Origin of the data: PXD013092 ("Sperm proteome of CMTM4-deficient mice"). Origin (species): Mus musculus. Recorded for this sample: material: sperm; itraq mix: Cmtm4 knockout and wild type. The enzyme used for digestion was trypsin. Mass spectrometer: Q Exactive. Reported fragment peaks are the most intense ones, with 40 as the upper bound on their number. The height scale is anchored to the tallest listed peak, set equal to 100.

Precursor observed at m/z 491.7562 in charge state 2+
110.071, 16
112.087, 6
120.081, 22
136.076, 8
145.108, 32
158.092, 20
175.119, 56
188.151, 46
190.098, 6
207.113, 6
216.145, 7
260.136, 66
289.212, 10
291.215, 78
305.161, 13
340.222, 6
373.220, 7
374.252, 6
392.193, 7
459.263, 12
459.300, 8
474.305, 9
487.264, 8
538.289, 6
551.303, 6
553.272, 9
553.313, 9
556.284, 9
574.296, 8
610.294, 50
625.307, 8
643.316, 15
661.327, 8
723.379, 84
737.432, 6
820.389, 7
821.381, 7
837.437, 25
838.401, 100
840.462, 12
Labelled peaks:
mz,ion
175.119,y1
553.272,y5
610.294,y6
723.379,y7
260.136,b1
373.220,b2
487.264,b4
574.296,b5
661.327,b6
158.092,y1-NH3
305.161,y2-NH3
392.193,y3-NH3
556.284,b5-H2O
643.316,b6-H2O
112.087,imm R-NH3
120.081,imm F
145.108,cleaved tag
Peptide call: [+144.1021]-DLGGSSFR
Match confidence: almost certain
Mods: an iTRAQ 4-plex tag on the N-terminus | Precursor error: -2.3 ppm | Share of listed intensity explained: 51% | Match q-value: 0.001 | Protein: Hexokinase-1 (Hk1, P17710) | Location: 140-147 | Neutral mass: 981.498 Da | Specificity: one end was not made by the enzyme | Order taken from the database: none